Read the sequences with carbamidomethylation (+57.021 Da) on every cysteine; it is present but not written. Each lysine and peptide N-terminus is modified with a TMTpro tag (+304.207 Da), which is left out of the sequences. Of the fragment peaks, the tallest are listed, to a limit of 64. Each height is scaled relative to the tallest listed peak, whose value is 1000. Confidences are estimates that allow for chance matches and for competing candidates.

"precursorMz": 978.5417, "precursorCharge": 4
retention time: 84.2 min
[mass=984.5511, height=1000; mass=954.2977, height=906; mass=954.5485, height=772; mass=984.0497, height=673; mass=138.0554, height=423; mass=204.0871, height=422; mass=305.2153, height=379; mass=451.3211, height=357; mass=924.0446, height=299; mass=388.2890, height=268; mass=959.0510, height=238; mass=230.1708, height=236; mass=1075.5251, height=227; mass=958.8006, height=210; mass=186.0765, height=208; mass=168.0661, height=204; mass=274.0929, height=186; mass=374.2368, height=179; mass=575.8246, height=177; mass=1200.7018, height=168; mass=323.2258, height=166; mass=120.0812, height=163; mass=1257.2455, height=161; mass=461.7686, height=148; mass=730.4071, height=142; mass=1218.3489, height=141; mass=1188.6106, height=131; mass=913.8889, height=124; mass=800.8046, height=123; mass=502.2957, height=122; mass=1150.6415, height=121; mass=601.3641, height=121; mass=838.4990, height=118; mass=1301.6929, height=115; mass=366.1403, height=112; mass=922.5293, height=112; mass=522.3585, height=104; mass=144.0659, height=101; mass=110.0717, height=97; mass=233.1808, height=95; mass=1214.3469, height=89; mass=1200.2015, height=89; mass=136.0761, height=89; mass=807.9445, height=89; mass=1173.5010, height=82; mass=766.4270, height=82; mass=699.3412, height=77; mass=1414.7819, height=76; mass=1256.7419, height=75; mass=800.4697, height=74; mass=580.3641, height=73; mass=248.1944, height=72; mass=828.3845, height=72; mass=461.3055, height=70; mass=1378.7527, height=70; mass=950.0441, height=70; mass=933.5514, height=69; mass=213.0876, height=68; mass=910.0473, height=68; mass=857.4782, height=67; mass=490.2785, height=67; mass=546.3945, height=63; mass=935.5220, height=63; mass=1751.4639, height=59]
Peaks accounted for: [(984.5511, "y15 2+ M+1"), (984.0497, "y15 2+"), (305.2153, "intact tag"), (451.3211, "y1"), (924.0446, "b11-H3PO4 2+"), (1075.5251, "b7-H3PO4"), (575.8246, "y7 2+"), (1200.7018, "y16 2+ M+1"), (1257.2455, "y17 2+ M+1"), (461.7686, "y5 2+"), (730.4071, "b4-H3PO4"), (1188.6106, "b8-H3PO4"), (800.8046, "y16 3+ M+1"), (502.2957, "b2-H3PO4"), (1150.6415, "y7"), (601.3641, "b3-H3PO4"), (1301.6929, "b9-H3PO4"), (922.5293, "y5"), (110.0717, "H immonium"), (1200.2015, "y16 2+"), (807.9445, "y11 2+"), (1173.5010, "b7"), (766.4270, "y4"), (699.3412, "b3"), (1414.7819, "b10-H3PO4"), (1256.7419, "y17 2+"), (800.4697, "y16 3+"), (580.3641, "y2"), (828.3845, "b4"), (1378.7527, "y9"), (857.4782, "y12 2+"), (490.2785, "internal PGVVH"), (935.5220, "y14 2+")]
Peptide candidates:
#1 S(ph)QVETEDLILKPGVVHVIDIDRGEEK: 99%
Theoretical neutral mass: 3910.1274 Da
Bonds covered: 15 of 25
Protein: Aquaporin-4 (Aqp4, P55088)
Location: 285-310
Organism: Mus musculus
Neutral mass: 3910.138 Da

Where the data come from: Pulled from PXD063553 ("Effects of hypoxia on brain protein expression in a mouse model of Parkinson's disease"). Source species: Mus musculus. Recorded for this sample: strain: C57BL/6J; material: substantia nigra; extract: phosphopeptide enrichment (Fe-NTA); method: TMTpro multiplex, Orbitrap LC-MS/MS; mixed conditions: alpha-synuclein monomer or preformed fibril injection, normoxia (21% oxygen) or hypoxia (11% oxygen). The protease used was trypsin. Fragmentation was done with HCD.